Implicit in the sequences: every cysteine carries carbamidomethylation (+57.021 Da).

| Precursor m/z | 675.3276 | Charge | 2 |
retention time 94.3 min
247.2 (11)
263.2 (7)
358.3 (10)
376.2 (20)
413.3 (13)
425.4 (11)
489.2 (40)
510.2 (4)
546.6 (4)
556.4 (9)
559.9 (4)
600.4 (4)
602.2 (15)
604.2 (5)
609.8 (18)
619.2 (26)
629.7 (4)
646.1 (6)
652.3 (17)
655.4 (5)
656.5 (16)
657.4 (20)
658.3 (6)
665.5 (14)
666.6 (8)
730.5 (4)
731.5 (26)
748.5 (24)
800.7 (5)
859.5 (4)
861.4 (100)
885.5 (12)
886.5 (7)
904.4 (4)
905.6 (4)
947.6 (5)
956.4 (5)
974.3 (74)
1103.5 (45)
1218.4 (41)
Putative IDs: {"YEPTQEIIEDI": "secure, 99%"}
Calculated mass: 1348.6398 Da
Precursor mass error: +0.6 ppm
Share of listed intensity explained: 67%
Organism: Saccharomyces cerevisiae
Measured neutral mass: 1348.641 Da
Order taken from the database: Y1-T4
Peak assignments: {"y2": 247.2, "y3": 376.2, "y4": 489.2, "y6": 731.5, "y7": 859.5, "b5": 619.2, "b6": 748.5, "b7": 861.4, "b8": 974.3, "b9": 1103.5, "b10": 1218.4, "y3-H2O": 358.3, "b8-H2O": 956.4, "y5 or b5-NH3": 602.2}

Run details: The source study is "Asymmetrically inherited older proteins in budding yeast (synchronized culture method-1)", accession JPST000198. Species of origin: Saccharomyces cerevisiae. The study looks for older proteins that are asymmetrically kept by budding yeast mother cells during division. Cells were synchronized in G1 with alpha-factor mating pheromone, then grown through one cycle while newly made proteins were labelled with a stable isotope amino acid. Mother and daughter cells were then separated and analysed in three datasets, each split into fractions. The proteins had been digested by trypsin. Mass spectrometer used: LTQ Orbitrap. Fragment masses are of low resolution, good to about 0.5 m/z.